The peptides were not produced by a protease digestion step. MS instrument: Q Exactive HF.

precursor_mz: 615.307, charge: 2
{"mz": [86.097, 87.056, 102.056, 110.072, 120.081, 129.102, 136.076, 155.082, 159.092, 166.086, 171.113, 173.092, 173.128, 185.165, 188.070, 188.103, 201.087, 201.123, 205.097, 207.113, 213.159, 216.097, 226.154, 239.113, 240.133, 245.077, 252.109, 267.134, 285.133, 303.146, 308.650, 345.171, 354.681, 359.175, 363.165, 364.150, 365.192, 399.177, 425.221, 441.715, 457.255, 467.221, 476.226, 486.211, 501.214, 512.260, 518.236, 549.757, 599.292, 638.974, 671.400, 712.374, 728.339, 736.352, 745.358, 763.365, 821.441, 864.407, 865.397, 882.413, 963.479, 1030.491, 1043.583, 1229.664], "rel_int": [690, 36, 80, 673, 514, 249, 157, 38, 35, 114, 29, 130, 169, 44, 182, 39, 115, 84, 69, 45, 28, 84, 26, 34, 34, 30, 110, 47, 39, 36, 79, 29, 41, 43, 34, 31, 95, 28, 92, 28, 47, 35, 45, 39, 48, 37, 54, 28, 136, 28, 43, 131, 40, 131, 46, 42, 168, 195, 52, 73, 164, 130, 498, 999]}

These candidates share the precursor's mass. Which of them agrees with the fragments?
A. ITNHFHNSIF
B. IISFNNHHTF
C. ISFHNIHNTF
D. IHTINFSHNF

(C)
The matched b and y ions number 3 for A, 3 for B, 11 for C and 1 for D.

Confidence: almost certain
Interpreted peaks:
immonium L/I	86.10
immonium N	87.06
immonium H	110.07
immonium F	120.08
y1	166.09
a2	173.13
int. NT-CO	188.10
b2	201.12
int. NT	216.10
int. HN	252.11
y2	267.13
int. FH	285.13
y3-H2O	363.17
y3-NH3	364.15
int. HNI	365.19
int. FHN	399.18
b7^2	425.22
y7^2	441.72
int. SFHN	486.21
y4-NH3	501.21
int. FHNI	512.26
y4	518.24
y9-H2O^2	549.76
b5	599.29
b6	712.37
y6-NH3	728.34
y6	745.36
y7-H2O	864.41
y7-NH3	865.40
y7	882.41
b8	963.48